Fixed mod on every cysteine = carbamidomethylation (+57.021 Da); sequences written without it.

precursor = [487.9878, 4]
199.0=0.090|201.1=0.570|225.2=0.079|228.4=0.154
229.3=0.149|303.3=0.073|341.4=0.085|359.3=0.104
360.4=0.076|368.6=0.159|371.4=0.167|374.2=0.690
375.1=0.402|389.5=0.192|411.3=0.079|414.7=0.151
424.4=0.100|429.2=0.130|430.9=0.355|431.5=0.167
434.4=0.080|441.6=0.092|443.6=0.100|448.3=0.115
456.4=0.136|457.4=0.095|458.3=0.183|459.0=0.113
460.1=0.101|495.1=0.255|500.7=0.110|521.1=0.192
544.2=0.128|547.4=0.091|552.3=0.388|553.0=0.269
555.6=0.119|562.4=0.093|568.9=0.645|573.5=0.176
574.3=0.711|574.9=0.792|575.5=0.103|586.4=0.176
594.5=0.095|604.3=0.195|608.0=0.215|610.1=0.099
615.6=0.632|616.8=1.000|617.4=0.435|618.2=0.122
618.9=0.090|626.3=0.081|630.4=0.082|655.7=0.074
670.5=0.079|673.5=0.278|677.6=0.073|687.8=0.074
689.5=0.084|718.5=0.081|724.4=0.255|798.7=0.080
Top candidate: DLCNTLEDQLGACKRR
Confidence: 0.99
Mods: only the fixed ones; Mass error: -1.7 ppm; Explained intensity: 34%; Backbone bonds with an ion: 8 of 15; Neutral mass: 1947.922 Da; Order not shown by the fragments: D1-L2, C3-T5, A12-R16
Peak assignments: {"y10++": 616.8, "y14+++": 574.3, "y6++": 374.2, "a2": 201.1, "y9++": 552.3, "y7++": 430.9, "y11++": 673.5, "y8++": 495.1, "b5": 604.3, "b11++": 630.4}

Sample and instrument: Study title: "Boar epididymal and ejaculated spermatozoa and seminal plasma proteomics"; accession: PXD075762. The sample material stems from Sus scrofa domesticus. Experimental condition: strain: Pietrain; material: ejaculated spermatozoa; health: mature fertile; fraction: gel band 19; extract: SDS extraction, SDS-PAGE in-gel tryptic digest. The sample was digested using trypsin. The mass spectrometer used was LTQ Orbitrap Velos, with CID as the fragmentation method. The fragment scans are low resolution (about ±0.5 m/z).